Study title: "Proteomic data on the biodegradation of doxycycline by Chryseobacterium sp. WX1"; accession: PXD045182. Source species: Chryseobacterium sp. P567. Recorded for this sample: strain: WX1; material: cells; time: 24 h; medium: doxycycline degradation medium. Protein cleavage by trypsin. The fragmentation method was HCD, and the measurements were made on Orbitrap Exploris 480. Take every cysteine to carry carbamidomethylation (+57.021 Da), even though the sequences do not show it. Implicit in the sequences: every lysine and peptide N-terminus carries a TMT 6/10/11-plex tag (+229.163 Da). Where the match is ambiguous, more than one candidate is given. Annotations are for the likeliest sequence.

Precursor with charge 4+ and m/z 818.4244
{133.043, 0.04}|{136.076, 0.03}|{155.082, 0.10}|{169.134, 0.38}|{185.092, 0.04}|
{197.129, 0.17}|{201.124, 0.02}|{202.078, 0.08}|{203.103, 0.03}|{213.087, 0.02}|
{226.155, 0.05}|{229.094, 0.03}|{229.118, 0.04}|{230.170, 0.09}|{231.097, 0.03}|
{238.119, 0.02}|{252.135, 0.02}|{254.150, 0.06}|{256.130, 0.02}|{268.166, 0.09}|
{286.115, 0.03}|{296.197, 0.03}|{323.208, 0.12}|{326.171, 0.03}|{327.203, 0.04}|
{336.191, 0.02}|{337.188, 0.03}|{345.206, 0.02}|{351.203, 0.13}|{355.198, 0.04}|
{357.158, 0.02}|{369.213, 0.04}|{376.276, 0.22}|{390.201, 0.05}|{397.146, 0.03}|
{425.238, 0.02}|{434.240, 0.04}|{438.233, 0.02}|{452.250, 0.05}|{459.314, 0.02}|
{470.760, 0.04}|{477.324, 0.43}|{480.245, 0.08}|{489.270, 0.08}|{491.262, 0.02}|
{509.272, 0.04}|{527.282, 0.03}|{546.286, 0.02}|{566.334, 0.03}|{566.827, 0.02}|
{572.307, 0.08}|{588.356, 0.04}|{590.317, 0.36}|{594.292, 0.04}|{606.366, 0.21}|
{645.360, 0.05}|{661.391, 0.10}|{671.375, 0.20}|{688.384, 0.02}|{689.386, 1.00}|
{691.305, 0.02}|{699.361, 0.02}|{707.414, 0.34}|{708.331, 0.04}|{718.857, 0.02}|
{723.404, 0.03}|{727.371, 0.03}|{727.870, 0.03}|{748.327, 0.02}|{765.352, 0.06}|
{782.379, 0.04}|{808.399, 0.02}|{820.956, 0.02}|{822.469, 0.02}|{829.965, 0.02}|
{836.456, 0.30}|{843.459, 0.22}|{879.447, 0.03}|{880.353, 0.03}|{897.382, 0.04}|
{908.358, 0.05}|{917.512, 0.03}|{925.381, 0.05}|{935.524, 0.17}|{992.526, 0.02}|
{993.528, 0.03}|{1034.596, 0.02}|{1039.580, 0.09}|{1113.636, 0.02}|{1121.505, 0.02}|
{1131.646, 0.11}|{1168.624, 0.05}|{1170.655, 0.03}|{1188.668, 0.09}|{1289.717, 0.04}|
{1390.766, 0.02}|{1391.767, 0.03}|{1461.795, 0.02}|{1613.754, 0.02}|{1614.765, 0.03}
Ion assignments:
376.276 y1 +K
477.324 y2 +T
606.366 y3 +E
707.414 y4 +T
836.456 y5 +E
935.524 y6 +V
1034.596 y7 +V
1131.646 y8 +P
1188.668 y9 +G
1289.717 y10 +T
645.360 y10(2+)
1390.766 y11 +T
1461.795 y12 +A
390.201 b1 +C
489.270 b2 +V
590.317 b3 +T
689.386 b4 +V
843.459 b6 +PG
1039.580 b8 +PV
1168.624 b9 +E
1613.754 b13
459.314 y2-H2O
588.356 y3-H2O
345.206 y4-H2O(2+)
917.512 y6-H2O
1113.636 y8-H2O
1170.655 y9-H2O
820.956 y14-NH3(2+)
572.307 b3-H2O
671.375 b4-H2O
661.391 a4
155.082 int. PG
169.134 int. VP-CO
185.092 int. TT-H2O
197.129 int. VP
201.124 int. VT
203.103 int. TT
213.087 int. ET-H2O
229.094 int. NN
229.118 int. VE
231.097 int. ET
238.119 int. TGP-H2O
252.135 int. PGP
254.150 int. VPG
256.130 int. TGP
268.166 int. PVA
286.115 int. NNG
296.197 int. PVV
326.171 int. PVE
351.203 int. VPGP
355.198 int. TVPG
357.158 int. CPV
369.213 int. PVAT
425.238 int. PVVE
480.245 int. PGPVE
527.282 int. PVATTG
594.292 int. PGPVEN
133.043 C(cam) immonium
230.170 intact tag
1391.767 y11 isotope
1614.765 b13 isotope
Peptide matches:
- CVTVPGPVENNGCPVATTGPVVETETK 0.99
Modified residues: only the fixed ones
Elemental formula: C134[13C]8H234N34[15N]2O47S2
Error: +0.2 ppm
Share of listed intensity explained: 82%
Bonds covered: 20 of 26
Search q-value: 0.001
From protein: OmpA family protein (EU348_05925, A0A411DK60)
Order taken from the database: P5-G6, P7-V8, N10-C13, P14-V15